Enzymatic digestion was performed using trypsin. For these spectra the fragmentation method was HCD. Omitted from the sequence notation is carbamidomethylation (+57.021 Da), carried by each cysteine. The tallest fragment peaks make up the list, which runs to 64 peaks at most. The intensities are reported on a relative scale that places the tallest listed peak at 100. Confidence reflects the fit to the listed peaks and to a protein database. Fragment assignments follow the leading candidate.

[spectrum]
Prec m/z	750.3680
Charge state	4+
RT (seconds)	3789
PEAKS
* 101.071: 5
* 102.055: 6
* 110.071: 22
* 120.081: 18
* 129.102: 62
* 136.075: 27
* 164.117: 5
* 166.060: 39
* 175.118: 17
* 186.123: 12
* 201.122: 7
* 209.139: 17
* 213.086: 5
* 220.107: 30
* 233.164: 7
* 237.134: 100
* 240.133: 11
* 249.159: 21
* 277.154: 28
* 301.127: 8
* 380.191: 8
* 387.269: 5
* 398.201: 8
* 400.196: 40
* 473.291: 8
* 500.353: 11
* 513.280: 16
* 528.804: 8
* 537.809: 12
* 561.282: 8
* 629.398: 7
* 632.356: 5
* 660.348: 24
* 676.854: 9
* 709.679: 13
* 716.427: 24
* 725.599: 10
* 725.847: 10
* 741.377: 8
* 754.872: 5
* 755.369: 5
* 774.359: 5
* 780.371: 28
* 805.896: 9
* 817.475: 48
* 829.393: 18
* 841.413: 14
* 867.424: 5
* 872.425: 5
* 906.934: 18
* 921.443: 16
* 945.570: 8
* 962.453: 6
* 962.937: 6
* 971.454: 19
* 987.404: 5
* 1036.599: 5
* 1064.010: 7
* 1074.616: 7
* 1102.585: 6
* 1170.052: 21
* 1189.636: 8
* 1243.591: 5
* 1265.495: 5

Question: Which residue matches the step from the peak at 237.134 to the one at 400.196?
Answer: That is a gap of 163.062, so it matches tyrosine (Y) (residue mass 163.063).

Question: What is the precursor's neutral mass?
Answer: 2997.443 Da, the result of (m/z minus 1.00728) times 4.

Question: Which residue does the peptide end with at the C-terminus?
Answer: R, that is, arginine.

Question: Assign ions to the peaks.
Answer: 175.118 = y1, 387.269 = y3, 500.353 = y4, 629.398 = y5, 716.427 = y6, 817.475 = y7, 945.570 = y8, 473.291 = y8²⁺, 1074.616 = y9, 537.809 = y9²⁺, 1189.636 = y10, 676.854 = y11²⁺, 741.377 = y12²⁺, 805.896 = y13²⁺, 841.413 = y14²⁺, 561.282 = y14³⁺, 906.934 = y15²⁺, 971.454 = y16²⁺, 1064.010 = y18²⁺, 709.679 = y18³⁺, 1170.052 = y20²⁺, 780.371 = y20³⁺, 1243.591 = y21²⁺, 829.393 = y21³⁺, 921.443 = y23³⁺, 725.599 = y24⁴⁺, 237.134 = b2, 400.196 = b3, 513.280 = b4, 660.348 = b5, 872.425 = b7, 528.804 = y9-H2O²⁺, 962.453 = y16-H2O²⁺, 209.139 = a2, 632.356 = a5, 186.123 = int. GK, 213.086 = int. PD, 249.159 = int. YL-CO, 277.154 = int. YL, 301.127 = int. HY, 398.201 = int. PDGK, 102.055 = E immonium, 110.071 = H immonium, 120.081 = F immonium, 136.075 = Y immonium, 725.847 = y24⁴⁺ iso1

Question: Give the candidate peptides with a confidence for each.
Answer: VHYLFPDGKEMAEEYDEKTSELLVR [0.99]